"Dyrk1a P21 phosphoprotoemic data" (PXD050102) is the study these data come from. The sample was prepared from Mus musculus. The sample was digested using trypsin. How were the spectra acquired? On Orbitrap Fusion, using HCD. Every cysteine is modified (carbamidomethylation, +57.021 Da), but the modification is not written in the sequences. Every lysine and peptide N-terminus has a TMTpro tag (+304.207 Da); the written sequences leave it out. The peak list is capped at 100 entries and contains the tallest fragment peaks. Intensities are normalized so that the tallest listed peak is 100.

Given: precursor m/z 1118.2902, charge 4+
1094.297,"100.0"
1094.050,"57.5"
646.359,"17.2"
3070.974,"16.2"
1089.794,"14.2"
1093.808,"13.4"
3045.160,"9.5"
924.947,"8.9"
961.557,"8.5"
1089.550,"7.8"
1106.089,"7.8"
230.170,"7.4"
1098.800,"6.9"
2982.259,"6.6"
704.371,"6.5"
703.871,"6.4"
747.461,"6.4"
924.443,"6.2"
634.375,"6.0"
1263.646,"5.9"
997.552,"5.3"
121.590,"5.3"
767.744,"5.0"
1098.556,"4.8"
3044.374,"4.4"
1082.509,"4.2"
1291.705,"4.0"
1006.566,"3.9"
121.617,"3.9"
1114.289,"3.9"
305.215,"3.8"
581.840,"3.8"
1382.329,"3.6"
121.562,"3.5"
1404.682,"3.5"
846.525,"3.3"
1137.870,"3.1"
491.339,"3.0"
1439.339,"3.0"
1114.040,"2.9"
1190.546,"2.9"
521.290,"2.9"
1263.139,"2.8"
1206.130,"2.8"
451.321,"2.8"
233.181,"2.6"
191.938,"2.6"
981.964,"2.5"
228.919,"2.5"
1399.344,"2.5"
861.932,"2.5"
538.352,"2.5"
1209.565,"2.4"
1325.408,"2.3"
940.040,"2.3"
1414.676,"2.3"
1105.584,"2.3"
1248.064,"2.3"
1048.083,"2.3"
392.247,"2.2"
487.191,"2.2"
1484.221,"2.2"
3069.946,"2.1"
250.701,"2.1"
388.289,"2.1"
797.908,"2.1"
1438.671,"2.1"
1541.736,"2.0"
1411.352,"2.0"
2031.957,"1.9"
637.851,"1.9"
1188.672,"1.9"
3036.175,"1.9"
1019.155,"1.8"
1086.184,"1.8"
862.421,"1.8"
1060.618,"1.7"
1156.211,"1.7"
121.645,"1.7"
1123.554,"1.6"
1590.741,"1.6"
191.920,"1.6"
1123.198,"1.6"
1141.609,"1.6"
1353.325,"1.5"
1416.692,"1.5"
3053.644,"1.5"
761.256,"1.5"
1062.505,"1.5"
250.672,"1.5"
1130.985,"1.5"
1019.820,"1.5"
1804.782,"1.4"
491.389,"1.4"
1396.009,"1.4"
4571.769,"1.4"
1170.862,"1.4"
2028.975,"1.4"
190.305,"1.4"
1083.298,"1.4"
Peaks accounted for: 305.215 is whole tag | 392.247 is b1 | 451.321 is y1 | 521.290 is b2 | 538.352 is y2 | 581.840 is y7++ | 634.375 is b3 | 637.851 is y8-NH3++ | 646.359 is y8++ | 703.871 is y9++ | 704.371 is y9++ 13C | 747.461 is b4 | 846.525 is b5 | 924.443 is y14-H3PO4++ | 924.947 is y14-H3PO4++ 13C | 940.040 is b11++ | 961.557 is b6 | 981.964 is y15-H3PO4++ | 997.552 is b12++ | 1006.566 is y6 | 1048.083 is b13++ | 1060.618 is b7 | 1093.808 is precursor-H3PO4++++ | 1094.050 is precursor-H3PO4++++ 13C | 1094.297 is precursor-H3PO4++++ 13C2 | 1105.584 is b14++ | 1114.040 is precursor-NH3++++ | 1114.289 is precursor-NH3++++ 13C | 1130.985 is y17++ | 1188.672 is b8 | 1263.139 is b17++ | 1263.646 is b17++ 13C | 1291.705 is y8
Rank 1: SELIVDVQEEKDTDAEDGS(ph)EADDERPAWNSK (0.99)
Formula: C167[13C]21H297N42[15N]6O74P
Mass error: +2.2 ppm
Bond coverage: 19 of 30
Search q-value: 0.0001
From protein: Sodium-dependent neutral amino acid transporter B(0)AT2 (Slc6a15, Q8BG16)
Precursor neutral mass: 4469.132 Da
Order taken from the database: E9-K11, A15-D17, G18-D22, P26-N29